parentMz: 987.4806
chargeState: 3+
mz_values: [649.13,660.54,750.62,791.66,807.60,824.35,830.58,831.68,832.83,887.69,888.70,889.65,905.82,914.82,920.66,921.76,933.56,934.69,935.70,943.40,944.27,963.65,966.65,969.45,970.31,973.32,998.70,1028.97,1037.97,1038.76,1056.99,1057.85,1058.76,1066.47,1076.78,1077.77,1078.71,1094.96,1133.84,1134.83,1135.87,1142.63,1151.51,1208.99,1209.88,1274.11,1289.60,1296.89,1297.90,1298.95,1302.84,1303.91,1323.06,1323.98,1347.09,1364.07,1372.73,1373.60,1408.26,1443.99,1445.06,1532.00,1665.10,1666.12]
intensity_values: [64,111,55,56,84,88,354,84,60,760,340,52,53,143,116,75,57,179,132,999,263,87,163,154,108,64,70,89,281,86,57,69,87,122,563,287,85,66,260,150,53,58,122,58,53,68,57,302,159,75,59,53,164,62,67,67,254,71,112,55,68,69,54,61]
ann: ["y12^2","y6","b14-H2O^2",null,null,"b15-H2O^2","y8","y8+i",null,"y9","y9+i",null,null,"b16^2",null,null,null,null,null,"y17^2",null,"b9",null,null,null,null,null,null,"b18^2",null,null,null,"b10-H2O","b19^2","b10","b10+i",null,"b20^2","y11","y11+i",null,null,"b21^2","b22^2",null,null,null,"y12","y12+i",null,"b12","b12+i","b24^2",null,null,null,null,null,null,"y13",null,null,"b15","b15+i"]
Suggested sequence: GVLDGKYDDLPEQSFYM[Oxidation]VGGIDEVVAK (confident)
Monoisotopic mass: 2959.4161 Da
Bonds covered: 12 of 26
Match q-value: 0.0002
Observed mass: 2959.420 Da
Residues the ladder does not order: G1-D9, P11-E12, Q13-S14, M17-V18, E23-V24, V25-K27

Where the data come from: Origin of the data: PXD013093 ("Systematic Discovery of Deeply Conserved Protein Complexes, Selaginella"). The sample under study is from Selaginella moellendorffii. Proteolysis: trypsin. Spectrometer: Orbitrap Fusion Lumos. Low-resolution MS/MS; allow 0.5 m/z on fragment masses.